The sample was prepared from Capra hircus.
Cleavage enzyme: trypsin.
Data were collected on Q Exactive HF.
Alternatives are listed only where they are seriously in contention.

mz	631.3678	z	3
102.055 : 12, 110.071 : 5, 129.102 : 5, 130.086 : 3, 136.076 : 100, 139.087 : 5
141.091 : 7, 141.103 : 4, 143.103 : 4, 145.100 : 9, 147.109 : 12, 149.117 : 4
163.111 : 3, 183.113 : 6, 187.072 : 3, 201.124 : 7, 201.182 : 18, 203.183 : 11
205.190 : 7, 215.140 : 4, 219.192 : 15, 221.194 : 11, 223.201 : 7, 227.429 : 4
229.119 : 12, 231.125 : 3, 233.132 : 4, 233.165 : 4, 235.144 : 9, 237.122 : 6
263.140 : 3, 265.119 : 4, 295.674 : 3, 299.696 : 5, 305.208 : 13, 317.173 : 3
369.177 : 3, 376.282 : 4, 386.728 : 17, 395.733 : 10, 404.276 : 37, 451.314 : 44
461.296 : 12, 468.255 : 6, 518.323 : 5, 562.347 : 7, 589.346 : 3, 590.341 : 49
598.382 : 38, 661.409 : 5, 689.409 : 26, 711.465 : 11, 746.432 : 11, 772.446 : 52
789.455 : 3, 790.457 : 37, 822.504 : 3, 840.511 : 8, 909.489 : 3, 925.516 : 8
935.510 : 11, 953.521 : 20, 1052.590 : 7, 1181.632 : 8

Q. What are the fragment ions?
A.
- 451.314: y1 +K(itraq8)
- 598.382: y2 +F
- 299.696: y2++
- 711.465: y3 +L
- 840.511: y4 +E
- 404.276: b1 +(itraq8)-V
- 461.296: b2 +G
- 590.341: b3 +E
- 689.409: b4 +V
- 790.457: b5 +T
- 953.521: b6 +Y
- 1052.590: b7 +V
- 1181.632: b8 +E
- 822.504: y4-H2O
- 772.446: b5-H2O
- 935.510: b6-H2O
- 376.282: a1
- 562.347: a3
- 661.409: a4
- 183.113: int. VT-H2O
- 201.124: int. VT
- 229.119: int. EV
- 102.055: imm(E)
- 136.076: imm(Y)
- 305.208: whole tag

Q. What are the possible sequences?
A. (itraq8)-VGEVTYVELFK(itraq8), 99%

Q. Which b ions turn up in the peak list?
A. b1, b2, b3, b4, b5, b6, b7 and b8.